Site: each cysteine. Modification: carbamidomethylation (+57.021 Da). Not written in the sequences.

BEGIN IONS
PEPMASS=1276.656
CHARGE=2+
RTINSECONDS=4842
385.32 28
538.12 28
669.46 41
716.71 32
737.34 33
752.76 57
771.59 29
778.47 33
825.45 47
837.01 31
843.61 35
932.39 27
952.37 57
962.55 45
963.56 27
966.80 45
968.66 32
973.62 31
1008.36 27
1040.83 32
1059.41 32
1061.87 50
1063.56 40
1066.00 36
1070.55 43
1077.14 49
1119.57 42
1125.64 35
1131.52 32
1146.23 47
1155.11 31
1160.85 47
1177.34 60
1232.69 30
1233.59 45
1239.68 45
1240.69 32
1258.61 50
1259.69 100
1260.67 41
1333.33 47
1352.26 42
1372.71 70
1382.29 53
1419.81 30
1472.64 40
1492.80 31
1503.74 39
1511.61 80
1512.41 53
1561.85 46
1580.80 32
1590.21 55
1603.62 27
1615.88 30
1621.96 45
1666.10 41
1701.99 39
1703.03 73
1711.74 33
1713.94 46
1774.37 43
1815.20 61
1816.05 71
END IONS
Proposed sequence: unassigned

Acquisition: Organism(s): Cutibacterium granulosum DSM 20700. Protein cleavage by trypsin. Spectra were acquired by CID fragmentation; the instrument was Orbitrap Fusion Lumos. Fragments were measured at unit resolution, so match them within 0.5 m/z.